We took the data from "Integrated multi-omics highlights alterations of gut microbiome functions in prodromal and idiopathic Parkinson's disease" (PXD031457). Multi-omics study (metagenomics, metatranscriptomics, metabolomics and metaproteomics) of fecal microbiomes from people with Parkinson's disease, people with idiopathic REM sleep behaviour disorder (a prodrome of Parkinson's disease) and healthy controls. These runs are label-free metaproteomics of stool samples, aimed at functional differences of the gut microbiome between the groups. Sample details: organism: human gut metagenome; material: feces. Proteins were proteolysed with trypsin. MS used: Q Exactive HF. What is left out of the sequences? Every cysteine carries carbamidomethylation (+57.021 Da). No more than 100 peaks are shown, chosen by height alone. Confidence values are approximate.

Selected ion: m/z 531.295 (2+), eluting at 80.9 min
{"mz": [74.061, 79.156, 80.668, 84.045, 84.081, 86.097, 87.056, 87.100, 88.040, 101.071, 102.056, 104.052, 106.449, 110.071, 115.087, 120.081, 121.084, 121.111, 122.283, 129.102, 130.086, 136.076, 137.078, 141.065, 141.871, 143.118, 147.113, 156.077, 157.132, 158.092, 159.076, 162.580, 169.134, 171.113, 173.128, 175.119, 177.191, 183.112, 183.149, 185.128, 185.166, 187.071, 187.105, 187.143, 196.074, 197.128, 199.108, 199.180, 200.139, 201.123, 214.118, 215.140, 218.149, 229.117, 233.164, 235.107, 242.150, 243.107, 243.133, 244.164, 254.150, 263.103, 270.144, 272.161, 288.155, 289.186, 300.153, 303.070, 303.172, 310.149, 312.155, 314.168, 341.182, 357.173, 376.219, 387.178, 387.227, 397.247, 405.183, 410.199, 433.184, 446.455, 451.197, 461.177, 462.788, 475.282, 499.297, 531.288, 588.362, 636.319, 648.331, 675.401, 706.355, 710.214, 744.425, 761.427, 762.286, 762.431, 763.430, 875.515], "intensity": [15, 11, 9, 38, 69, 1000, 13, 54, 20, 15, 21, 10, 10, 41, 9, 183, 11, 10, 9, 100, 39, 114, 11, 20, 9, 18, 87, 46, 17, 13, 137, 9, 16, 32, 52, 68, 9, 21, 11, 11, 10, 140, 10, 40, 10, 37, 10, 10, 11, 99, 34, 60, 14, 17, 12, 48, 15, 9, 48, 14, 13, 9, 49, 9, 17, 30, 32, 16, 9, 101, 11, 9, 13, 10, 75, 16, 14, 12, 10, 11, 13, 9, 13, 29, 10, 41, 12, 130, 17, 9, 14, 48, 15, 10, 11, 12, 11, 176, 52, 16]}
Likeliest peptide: DAISSLVSAAK 0.99
Theoretical neutral mass: 1060.5764 Da
Share of listed intensity explained: 61%
Cleavages seen: 9 of 10
Measured neutral mass: 1060.575 Da
Fragment matches: 147.11 (y1), 218.15 (y2), 289.19 (y3), 376.22 (y4), 475.28 (y5), 588.36 (y6), 675.40 (y7), 762.43 (y8), 875.52 (y9), 187.07 (b2), 300.15 (b3), 387.18 (b4), 129.10 (y1-H2O), 130.09 (y1-NH3), 200.14 (y2-H2O), 201.12 (y2-NH3), 744.43 (y8-H2O), 88.04 (a1), 159.08 (a2), 272.16 (a3), 531.29 (parent++), 157.13 (int AI-CO), 185.13 (int AI), 187.11 (int VS), 270.14 (int ISS-H2O), 288.16 (int ISS), 387.23 (int SSLV), 84.08 (imm K-NH3), 86.10 (imm L/I), 87.10 (imm L/I isotope), 763.43 (y8 isotope)